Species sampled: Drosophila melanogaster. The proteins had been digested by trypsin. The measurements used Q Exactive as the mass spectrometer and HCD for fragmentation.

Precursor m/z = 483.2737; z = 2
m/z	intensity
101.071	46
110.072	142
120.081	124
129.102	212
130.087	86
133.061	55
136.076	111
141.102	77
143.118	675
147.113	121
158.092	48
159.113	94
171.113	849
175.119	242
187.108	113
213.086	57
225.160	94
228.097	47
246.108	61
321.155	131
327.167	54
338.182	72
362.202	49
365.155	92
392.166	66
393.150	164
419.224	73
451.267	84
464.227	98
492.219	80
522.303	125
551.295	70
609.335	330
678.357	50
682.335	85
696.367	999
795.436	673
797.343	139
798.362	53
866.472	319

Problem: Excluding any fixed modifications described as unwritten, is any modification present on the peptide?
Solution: None to report.

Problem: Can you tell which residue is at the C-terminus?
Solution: It is arginine (R).

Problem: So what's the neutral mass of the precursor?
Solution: The calculation (m/z − 1.00728) × 2 returns 964.533 Da.

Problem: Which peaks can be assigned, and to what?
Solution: 136.076 (imm Y) | 143.118 (a(2)) | 158.092 (y(1)-NH3) | 159.113 (int VS-CO) | 171.113 (b(2)) | 175.119 (y(1)) | 187.108 (int VS) | 228.097 (int SSA-H2O) | 246.108 (int SSA) | 321.155 (y(2)-NH3) | 338.182 (y(2)) | 451.267 (y(3)) | 522.303 (y(4)) | 609.335 (y(5)) | 678.357 (y(6)-H2O) | 696.367 (y(6)) | 795.436 (y(7)) | 866.472 (y(8))

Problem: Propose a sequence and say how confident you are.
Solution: VAVSSAIYR (0.99)